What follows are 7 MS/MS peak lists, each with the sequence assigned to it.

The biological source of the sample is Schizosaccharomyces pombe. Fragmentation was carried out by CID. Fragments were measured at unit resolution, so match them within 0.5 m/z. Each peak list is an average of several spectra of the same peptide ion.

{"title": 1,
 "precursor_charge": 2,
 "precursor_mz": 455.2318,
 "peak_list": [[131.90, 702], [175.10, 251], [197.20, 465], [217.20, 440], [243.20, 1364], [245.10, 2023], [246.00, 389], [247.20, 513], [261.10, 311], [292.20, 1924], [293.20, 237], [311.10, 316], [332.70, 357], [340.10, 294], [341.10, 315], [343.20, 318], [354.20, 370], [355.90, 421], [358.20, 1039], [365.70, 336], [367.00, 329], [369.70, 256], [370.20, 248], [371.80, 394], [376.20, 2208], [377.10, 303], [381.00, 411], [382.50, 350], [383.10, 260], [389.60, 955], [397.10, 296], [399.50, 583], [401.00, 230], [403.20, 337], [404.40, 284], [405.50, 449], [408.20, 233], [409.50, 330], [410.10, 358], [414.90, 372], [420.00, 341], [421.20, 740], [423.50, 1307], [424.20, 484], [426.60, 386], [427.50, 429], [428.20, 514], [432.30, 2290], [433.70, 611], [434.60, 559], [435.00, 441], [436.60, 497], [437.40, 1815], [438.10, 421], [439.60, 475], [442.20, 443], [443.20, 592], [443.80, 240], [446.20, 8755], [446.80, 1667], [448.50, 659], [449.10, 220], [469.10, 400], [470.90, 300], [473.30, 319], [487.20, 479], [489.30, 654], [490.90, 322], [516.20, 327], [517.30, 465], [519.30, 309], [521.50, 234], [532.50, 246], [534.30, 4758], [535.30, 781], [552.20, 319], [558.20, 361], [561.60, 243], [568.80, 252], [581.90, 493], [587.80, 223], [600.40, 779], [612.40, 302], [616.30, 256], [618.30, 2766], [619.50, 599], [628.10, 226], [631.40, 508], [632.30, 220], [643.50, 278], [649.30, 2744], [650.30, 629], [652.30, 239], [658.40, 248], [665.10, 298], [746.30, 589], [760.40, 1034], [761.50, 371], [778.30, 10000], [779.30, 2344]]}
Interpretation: YKEIDEI - almost certain, 99%
Peak assignments:
* 243.20 = y2-H2O
* 261.10 = y2
* 292.20 = b2
* 358.20 = y3-H2O
* 376.20 = y3
* 377.10 = y3 13C
* 389.60 = b6++
* 403.20 = b3-H2O
* 421.20 = b3
* 446.20 = prec-H2O++
* 489.30 = y4
* 517.30 = b4-NH3
* 534.30 = b4
* 535.30 = b4 13C
* 618.30 = y5
* 649.30 = b5
* 650.30 = b5 13C
* 760.40 = b6-H2O
* 761.50 = b6-H2O 13C
* 778.30 = b6
* 779.30 = b6 13C

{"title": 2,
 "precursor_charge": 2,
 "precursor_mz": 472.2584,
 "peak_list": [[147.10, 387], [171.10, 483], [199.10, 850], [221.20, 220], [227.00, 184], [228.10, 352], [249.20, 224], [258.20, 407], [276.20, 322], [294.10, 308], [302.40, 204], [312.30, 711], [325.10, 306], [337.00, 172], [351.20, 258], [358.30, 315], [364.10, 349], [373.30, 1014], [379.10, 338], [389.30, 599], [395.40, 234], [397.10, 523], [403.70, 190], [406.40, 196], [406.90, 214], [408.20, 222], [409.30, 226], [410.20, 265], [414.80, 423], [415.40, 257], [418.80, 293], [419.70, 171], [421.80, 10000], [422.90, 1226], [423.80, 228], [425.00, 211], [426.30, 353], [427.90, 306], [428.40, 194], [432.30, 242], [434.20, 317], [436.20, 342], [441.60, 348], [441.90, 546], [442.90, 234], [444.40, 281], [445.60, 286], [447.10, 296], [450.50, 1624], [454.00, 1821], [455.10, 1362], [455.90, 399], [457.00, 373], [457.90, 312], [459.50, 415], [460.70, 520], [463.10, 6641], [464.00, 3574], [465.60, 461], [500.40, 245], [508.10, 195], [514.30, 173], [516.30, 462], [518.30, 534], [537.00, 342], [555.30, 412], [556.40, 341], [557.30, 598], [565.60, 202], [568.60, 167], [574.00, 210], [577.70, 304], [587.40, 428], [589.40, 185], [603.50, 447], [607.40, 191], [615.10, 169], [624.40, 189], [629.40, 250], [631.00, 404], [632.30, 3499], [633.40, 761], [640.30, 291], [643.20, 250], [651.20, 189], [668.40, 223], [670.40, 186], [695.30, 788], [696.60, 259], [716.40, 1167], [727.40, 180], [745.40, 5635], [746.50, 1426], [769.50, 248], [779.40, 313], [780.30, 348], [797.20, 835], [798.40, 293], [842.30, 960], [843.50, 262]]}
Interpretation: TPLNEIEK - almost certain, 99%
Peak assignments:
* 147.10 = y1
* 171.10 = a2
* 199.10 = b2
* 276.20 = y2
* 294.10 = b3-H2O
* 373.30 = y6++
* 389.30 = y3
* 408.20 = b4-H2O
* 409.30 = b4-NH3
* 421.80 = y7++
* 426.30 = b4
* 463.10 = prec-H2O++
* 518.30 = y4
* 555.30 = b5
* 632.30 = y5
* 633.40 = y5 13C
* 668.40 = b6
* 745.40 = y6
* 746.50 = y6 13C
* 779.40 = b7-H2O
* 842.30 = y7

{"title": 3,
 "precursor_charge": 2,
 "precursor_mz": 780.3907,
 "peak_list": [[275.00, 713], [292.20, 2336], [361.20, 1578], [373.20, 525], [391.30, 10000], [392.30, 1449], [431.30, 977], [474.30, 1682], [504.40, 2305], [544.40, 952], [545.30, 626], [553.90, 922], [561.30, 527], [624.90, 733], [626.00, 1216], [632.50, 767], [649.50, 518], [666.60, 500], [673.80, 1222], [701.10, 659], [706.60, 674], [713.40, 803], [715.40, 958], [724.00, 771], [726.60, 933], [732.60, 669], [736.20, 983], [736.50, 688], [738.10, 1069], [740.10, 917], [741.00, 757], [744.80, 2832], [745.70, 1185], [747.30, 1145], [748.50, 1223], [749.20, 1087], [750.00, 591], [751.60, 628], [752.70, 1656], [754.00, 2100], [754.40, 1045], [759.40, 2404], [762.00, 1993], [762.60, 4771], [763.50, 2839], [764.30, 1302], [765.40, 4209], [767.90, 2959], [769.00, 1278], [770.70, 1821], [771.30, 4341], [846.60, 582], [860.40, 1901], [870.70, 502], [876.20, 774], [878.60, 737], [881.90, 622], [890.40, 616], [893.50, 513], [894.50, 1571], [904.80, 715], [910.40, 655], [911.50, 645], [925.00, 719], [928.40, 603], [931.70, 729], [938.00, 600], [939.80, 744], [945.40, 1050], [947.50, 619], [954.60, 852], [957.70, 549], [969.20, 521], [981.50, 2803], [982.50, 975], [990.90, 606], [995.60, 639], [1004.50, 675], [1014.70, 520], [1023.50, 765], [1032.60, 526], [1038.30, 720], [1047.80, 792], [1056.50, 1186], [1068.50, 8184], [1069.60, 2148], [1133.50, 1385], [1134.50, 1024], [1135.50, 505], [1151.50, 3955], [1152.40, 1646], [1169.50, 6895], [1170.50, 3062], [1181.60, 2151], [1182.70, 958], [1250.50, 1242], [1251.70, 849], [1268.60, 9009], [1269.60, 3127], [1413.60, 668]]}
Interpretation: YQSISSDFQIPFK - almost certain, 99%
Peak assignments:
* 275.00 = b2-NH3
* 292.20 = b2
* 361.20 = b3-H2O
* 373.20 = y3-H2O
* 391.30 = y3
* 392.30 = y3 13C
* 474.30 = b4-H2O
* 504.40 = y4
* 561.30 = b5-H2O
* 632.50 = y5
* 771.30 = prec-H2O++
* 894.50 = y7
* 910.40 = b8-H2O
* 928.40 = b8
* 981.50 = y8
* 982.50 = y8 13C
* 1056.50 = b9
* 1068.50 = y9
* 1069.60 = y9 13C
* 1151.50 = b10-H2O
* 1152.40 = b10-H2O 13C
* 1169.50 = b10
* 1170.50 = b10 13C
* 1181.60 = y10
* 1182.70 = y10 13C
* 1268.60 = y11
* 1269.60 = y11 13C
* 1413.60 = b12

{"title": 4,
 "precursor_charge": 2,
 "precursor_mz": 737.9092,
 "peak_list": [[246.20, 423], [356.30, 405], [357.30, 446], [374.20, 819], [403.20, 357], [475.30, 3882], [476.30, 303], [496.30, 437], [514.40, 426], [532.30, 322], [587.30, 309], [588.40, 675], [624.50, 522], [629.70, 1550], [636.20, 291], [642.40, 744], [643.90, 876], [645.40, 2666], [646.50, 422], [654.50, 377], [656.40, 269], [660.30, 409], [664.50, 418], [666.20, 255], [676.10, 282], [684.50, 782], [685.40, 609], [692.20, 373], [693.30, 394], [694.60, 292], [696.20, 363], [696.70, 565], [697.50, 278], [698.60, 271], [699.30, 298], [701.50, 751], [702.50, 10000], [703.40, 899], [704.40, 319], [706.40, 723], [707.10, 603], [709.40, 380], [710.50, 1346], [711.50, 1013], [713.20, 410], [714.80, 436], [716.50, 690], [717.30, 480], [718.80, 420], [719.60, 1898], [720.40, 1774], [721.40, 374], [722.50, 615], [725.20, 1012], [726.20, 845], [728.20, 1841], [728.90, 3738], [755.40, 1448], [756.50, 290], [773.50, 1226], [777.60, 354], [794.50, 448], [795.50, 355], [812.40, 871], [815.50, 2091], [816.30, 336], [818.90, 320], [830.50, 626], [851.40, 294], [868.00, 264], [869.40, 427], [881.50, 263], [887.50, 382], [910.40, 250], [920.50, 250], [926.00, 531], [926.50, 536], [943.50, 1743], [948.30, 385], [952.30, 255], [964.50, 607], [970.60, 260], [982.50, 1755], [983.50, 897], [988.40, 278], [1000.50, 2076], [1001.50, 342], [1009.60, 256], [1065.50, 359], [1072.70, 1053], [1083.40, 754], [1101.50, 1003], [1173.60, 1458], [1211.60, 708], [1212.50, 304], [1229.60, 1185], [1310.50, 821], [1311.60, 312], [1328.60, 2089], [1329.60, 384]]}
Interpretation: TSITEQLGGLTQVK - almost certain, 99%
Peak assignments:
* 246.20 = y2
* 356.30 = y3-H2O
* 374.20 = y3
* 403.20 = b4
* 475.30 = y4
* 476.30 = y4 13C
* 532.30 = b5
* 588.40 = y5
* 643.90 = y12++
* 645.40 = y6
* 646.50 = y6 13C
* 660.30 = b6
* 702.50 = y7
* 703.40 = y7 13C
* 728.90 = prec-H2O++
* 755.40 = b7-H2O
* 773.50 = b7
* 812.40 = b8-H2O
* 815.50 = y8
* 830.50 = b8
* 869.40 = b9-H2O
* 887.50 = b9
* 926.50 = y9-NH3
* 943.50 = y9
* 982.50 = b10-H2O
* 1000.50 = b10
* 1001.50 = b10 13C
* 1072.70 = y10
* 1101.50 = b11
* 1173.60 = y11
* 1211.60 = b12-H2O
* 1229.60 = b12
* 1328.60 = b13
* 1329.60 = b13 13C

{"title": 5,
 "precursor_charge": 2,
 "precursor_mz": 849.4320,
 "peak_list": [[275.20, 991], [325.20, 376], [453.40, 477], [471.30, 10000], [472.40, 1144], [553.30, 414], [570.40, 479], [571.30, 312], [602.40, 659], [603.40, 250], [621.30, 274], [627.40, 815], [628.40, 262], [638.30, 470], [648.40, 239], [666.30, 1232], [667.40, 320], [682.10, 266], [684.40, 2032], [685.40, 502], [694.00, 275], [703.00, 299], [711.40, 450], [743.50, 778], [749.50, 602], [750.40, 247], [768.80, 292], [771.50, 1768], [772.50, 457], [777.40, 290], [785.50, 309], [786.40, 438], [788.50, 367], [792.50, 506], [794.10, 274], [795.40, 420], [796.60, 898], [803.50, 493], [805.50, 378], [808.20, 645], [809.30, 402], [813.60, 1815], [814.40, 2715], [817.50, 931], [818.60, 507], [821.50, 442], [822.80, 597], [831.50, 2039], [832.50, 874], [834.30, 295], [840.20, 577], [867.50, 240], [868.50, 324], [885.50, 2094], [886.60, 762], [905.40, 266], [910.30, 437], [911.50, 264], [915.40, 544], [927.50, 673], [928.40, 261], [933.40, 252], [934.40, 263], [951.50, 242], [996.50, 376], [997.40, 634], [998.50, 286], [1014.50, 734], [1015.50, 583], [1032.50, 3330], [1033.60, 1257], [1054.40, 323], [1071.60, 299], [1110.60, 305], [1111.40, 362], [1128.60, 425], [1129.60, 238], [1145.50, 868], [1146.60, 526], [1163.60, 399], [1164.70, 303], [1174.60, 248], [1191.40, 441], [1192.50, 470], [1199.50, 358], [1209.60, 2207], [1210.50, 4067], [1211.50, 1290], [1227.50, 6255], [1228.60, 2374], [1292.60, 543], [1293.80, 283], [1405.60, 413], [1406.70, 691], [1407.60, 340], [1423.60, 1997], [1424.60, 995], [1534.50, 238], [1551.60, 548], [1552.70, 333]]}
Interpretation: YLEM(ox)IFNSGGVPVGAK - almost certain, 99%
Peak assignments:
* 275.20 = y3
* 471.30 = y5
* 472.40 = y5 13C
* 570.40 = y6
* 627.40 = y7
* 628.40 = y7 13C
* 638.30 = a5
* 648.40 = b5-H2O
* 666.30 = b5
* 684.40 = y8
* 685.40 = y8 13C
* 711.40 = y14++
* 771.50 = y9
* 772.50 = y9 13C
* 795.40 = b6-H2O
* 867.50 = y10-H2O
* 868.50 = y10-NH3
* 885.50 = y10
* 886.60 = y10 13C
* 927.50 = b7
* 928.40 = b7 13C
* 996.50 = b8-H2O
* 997.40 = b8-NH3
* 998.50 = b8-NH3 13C
* 1032.50 = y11
* 1033.60 = y11 13C
* 1054.40 = b9-NH3
* 1071.60 = b9
* 1111.40 = b10-NH3
* 1145.50 = y12
* 1146.60 = y12 13C
* 1209.60 = b11-H2O
* 1210.50 = b11-NH3
* 1211.50 = b11-NH3 13C
* 1227.50 = b11
* 1228.60 = b11 13C
* 1292.60 = y13
* 1405.60 = b13-H2O
* 1406.70 = b13-NH3
* 1407.60 = b13-NH3 13C
* 1423.60 = b13
* 1424.60 = b13 13C

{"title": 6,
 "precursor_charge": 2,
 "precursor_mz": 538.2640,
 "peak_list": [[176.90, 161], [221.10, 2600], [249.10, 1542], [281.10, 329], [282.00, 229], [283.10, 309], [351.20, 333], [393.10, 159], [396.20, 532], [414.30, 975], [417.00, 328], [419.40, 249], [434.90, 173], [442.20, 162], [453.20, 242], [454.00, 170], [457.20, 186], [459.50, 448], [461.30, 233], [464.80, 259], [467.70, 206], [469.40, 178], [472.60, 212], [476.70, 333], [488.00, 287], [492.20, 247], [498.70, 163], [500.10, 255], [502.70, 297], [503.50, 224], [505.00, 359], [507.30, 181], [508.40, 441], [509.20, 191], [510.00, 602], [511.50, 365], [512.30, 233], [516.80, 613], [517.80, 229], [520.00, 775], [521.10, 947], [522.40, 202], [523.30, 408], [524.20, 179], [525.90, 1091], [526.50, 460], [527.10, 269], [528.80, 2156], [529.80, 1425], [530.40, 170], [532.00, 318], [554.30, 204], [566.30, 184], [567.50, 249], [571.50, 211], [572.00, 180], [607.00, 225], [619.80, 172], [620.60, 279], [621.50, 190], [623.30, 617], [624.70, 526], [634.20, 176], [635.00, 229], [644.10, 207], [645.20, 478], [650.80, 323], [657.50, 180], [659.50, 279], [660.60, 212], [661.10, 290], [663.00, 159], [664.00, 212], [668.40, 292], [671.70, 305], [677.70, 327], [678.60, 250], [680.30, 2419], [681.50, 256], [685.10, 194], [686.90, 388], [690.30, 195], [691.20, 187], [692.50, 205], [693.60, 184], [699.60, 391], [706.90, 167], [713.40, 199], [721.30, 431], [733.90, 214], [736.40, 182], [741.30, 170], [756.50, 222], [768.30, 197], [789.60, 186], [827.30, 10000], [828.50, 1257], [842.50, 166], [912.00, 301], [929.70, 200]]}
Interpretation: TFFGGFNASK - almost certain, 99%
Peak assignments:
* 221.10 = a2
* 249.10 = b2
* 396.20 = b3
* 414.30 = y8++
* 453.20 = b4
* 492.20 = b5-H2O
* 623.30 = y6
* 680.30 = y7
* 827.30 = y8

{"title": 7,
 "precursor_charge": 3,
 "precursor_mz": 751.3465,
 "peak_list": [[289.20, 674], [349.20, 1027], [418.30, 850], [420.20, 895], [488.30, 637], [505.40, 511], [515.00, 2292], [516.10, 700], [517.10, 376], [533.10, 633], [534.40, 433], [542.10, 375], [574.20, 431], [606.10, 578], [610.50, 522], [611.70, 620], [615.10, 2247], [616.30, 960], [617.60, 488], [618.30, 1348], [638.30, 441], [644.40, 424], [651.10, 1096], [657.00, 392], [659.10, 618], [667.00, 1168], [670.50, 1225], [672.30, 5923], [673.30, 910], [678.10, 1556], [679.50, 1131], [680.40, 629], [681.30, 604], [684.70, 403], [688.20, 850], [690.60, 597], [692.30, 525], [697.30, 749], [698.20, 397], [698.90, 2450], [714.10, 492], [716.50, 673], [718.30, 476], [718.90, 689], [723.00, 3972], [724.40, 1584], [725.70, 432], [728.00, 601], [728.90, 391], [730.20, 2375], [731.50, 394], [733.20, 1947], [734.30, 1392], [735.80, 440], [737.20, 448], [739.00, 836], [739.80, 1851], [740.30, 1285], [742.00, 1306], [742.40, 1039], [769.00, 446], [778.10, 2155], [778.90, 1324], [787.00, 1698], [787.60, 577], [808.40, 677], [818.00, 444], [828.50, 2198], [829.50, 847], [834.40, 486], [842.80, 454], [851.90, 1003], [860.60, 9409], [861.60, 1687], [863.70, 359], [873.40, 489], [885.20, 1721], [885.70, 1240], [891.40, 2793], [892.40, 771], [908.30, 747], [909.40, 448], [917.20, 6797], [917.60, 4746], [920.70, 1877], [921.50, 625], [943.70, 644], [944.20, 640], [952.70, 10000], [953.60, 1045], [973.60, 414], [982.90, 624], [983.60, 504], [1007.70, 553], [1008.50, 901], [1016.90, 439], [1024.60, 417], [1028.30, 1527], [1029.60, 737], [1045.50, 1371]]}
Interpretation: YGQALM(ox)QSESIHGSESLENR - almost certain, 99%
Peak assignments:
* 289.20 = y2
* 349.20 = b3
* 418.30 = y3
* 420.20 = b4
* 615.10 = y11++
* 618.30 = y5
* 672.30 = b12-H2O++ or y18-H2O+++
* 678.10 = y18+++
* 679.50 = y12++
* 723.00 = y13++
* 787.00 = y14++
* 808.40 = b7
* 834.40 = y7
* 860.60 = y15++
* 873.40 = y8-H2O
* 891.40 = y8
* 892.40 = y8 13C
* 917.20 = y16++
* 952.70 = y17++
* 1028.30 = y9